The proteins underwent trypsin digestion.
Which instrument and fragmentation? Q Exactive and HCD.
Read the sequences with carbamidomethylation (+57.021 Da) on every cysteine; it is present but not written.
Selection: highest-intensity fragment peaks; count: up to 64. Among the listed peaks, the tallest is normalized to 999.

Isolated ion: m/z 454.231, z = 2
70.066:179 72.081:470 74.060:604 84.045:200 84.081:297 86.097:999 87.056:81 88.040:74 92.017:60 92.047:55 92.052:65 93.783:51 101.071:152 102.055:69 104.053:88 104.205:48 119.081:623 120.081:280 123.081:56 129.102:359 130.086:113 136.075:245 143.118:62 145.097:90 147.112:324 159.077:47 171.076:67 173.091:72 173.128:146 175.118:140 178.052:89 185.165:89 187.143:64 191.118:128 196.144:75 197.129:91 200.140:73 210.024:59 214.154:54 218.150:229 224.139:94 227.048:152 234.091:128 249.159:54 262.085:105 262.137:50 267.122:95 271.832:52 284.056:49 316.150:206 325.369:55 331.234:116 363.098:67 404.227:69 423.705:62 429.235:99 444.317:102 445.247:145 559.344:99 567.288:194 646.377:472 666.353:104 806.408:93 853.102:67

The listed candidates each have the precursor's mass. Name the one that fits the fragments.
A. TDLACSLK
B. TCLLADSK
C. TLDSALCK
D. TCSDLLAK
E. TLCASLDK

Best fit: D
Matches (b and y ions) = 2 for A, 4 for B, 2 for C, 8 for D and 3 for E.

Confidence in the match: secure
Fragment ions: y1 at 147.112, y2 at 218.150, y3 at 331.234, y4 at 444.317, y5 at 559.344, y6 at 646.377, y7 at 806.408, b2 at 262.085, y1-H2O at 129.102, y1-NH3 at 130.086, y2-H2O at 200.140, a1 at 74.060, a2 at 234.091, internal SDL at 316.150, internal CSD at 363.098, internal SDLL at 429.235, immonium K-NH3 at 84.081, immonium L/I at 86.097, immonium D at 88.040